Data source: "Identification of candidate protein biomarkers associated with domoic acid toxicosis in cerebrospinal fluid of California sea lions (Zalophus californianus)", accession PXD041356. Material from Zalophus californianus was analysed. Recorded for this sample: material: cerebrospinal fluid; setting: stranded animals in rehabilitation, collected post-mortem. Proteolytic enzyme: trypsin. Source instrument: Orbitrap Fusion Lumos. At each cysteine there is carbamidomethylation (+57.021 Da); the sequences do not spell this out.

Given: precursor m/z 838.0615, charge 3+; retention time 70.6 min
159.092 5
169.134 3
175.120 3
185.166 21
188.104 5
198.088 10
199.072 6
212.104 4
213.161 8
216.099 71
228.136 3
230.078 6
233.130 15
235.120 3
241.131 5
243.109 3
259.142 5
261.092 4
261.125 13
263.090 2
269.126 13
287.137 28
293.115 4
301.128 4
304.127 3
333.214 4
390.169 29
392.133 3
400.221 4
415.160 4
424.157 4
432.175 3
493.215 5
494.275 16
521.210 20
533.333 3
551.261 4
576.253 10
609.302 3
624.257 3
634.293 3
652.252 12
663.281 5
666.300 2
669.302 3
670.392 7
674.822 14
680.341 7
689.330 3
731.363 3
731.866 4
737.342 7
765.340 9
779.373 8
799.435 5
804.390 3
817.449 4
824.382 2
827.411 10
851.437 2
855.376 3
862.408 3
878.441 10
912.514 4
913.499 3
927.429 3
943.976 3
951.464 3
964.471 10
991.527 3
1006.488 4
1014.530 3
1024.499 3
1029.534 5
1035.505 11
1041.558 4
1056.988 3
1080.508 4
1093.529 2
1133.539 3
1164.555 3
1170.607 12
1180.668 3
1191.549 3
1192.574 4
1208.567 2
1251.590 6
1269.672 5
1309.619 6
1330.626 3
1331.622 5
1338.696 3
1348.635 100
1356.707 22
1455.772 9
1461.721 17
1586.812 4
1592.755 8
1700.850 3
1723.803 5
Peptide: NTALPYEMMLPSEAHFADYVGR
Estimated confidence: almost certain
Next best: n/a
Elemental formula: C112H166N28O34S2 | Precursor error: +2.5 ppm | Cleavages seen: 16 of 21 | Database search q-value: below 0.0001 | Source protein: Sulfurtransferase (TST, A0A6J2CZ23) | Residues the ladder does not order: N1-T2, P5-E7, Y19-G21
Interpreted peaks: 175.12 = y1, 188.10 = a2, 198.09 = b2-H2O, 199.07 = b2-NH3, 216.10 = b2, 233.13 = internal PY-CO, 259.14 = a3, 261.09 = internal EM, 261.13 = internal PY, 263.09 = internal MM, 269.13 = b3-H2O, 287.14 = b3, 293.12 = internal YE, 390.17 = internal PYE, 392.13 = internal EMM, 400.22 = b4, 424.16 = internal YEM, 494.28 = y4, 521.21 = internal PYEM, 609.30 = y5, 652.25 = internal PYEMM, 669.30 = internal PSEAHF, 674.82 = y12²⁺, 680.34 = y6, 731.36 = y13²⁺, 731.87 = y13²⁺ iso1, 765.34 = internal PYEMML, 827.41 = y7, 862.41 = y15²⁺, 964.47 = y8, 1035.51 = y9, 1056.99 = y18²⁺, 1164.56 = b10, 1251.59 = y11, 1330.63 = b12-H2O, 1331.62 = b12-H2O iso1, 1348.64 = b12, 1461.72 = y13, 1592.76 = y14, 1723.80 = y15